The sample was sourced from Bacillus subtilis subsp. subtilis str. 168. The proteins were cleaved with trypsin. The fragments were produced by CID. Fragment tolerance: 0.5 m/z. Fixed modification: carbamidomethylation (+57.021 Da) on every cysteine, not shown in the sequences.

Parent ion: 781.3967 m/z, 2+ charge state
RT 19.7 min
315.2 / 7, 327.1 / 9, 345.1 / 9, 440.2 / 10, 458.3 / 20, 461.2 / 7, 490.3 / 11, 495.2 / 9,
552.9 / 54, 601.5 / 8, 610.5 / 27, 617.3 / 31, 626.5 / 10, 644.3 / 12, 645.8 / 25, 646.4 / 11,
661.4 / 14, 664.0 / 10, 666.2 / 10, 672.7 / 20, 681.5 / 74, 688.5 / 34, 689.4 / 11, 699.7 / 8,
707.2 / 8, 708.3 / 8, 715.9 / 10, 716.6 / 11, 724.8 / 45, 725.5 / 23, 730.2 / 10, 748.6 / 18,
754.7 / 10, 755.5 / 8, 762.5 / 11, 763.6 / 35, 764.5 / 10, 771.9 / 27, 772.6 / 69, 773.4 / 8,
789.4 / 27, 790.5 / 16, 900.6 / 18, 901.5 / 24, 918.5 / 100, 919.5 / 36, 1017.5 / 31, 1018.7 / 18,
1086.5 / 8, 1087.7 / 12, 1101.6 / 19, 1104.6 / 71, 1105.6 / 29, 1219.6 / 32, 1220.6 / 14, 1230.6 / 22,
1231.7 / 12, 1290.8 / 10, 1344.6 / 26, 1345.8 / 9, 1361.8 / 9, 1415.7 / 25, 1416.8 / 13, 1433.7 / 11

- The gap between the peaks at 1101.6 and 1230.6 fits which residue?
  With a residue mass of 129.0, glutamate (E) matches the gap of 129.0.

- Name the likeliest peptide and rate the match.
  LSAADSVETARENAK
Confidence: 99%

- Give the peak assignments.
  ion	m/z
b5-H2O	440.2
b5	458.3
y4	461.2
y10^2	552.9
y11-H2O^2	601.5
y11^2	610.5
y5	617.3
b7	644.3
y12^2	645.8
y13^2	681.5
y6	688.5
y6 iso1	689.4
b14^2	708.3
y14^2	724.8
p-H2O^2	772.6
y7	789.4
y7 iso1	790.5
y8	918.5
y8 iso1	919.5
y9	1017.5
y9 iso1	1018.7
y10-H2O	1086.5
b11	1101.6
y10	1104.6
y10 iso1	1105.6
y11	1219.6
y11 iso1	1220.6
b12	1230.6
b12 iso1	1231.7
y12	1290.8
y13	1361.8
b14	1415.7
b14 iso1	1416.8

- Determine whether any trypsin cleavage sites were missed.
  1 missed, following R11.

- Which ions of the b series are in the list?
  b5, b7, b11, b12 and b14.

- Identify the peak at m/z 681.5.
  Assignment for m/z 681.5: y13^2, i.e. the last 13 residues (AADSVETARENAK), charge 2+.